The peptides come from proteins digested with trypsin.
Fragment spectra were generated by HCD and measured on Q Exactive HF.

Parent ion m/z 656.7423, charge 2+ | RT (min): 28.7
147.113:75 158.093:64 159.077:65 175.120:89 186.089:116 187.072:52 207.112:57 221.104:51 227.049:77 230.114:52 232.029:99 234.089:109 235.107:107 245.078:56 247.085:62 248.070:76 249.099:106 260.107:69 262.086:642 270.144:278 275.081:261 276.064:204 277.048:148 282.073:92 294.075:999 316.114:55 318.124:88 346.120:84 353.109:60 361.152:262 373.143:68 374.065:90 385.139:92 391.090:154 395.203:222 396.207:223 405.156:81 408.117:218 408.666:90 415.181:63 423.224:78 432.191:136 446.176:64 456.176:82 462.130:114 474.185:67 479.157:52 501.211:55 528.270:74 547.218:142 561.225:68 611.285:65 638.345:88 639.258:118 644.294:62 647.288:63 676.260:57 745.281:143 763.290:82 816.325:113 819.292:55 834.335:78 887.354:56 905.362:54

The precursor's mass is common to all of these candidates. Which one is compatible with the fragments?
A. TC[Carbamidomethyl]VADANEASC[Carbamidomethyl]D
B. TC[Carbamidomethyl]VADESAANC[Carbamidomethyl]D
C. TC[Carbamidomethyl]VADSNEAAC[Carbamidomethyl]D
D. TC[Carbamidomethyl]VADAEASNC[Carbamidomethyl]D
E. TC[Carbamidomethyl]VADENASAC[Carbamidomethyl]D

TC[Carbamidomethyl]VADESAANC[Carbamidomethyl]D (B).

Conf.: confident
Fragment assignments:
294.08 y2 +C[Carbamidomethyl]D
408.12 y3 +N
479.16 y4 +A
262.09 b2 +TC[Carbamidomethyl]
361.15 b3 +V
432.19 b4 +A
547.22 b5 +D
676.26 b6 +E
763.29 b7 +S
834.34 b8 +A
905.36 b9 +A
276.06 y2-H2O
391.09 y3-NH3
462.13 y4-NH3
745.28 b7-H2O
816.33 b8-H2O
887.35 b9-H2O
234.09 a2
158.09 AN-CO internal
159.08 SA internal
186.09 AN internal
187.07 AD internal
230.11 SAA internal
245.08 DE internal
247.09 NC[Carbamidomethyl]-CO internal
260.11 C[Carbamidomethyl]V internal
275.08 NC[Carbamidomethyl] internal
316.11 ADE internal
346.12 ANC[Carbamidomethyl] internal
415.18 VADE internal